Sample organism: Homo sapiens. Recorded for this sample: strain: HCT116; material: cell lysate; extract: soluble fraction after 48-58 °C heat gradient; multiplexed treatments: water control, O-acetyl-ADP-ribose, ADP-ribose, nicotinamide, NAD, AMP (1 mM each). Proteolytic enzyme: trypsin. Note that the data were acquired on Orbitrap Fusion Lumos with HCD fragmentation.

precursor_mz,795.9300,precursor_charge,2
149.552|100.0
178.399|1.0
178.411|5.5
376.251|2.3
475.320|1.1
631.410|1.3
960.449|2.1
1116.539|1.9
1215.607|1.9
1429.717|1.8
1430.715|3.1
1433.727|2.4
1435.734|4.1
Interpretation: [+304.2071]-AVGVGPGSSAGSNAR (tentative)
Assignments: 376.251 [b(1)], 475.320 [b(2)], 631.410 [b(4)], 960.449 [y(11)], 1116.539 [y(13)], 1215.607 [y(14)]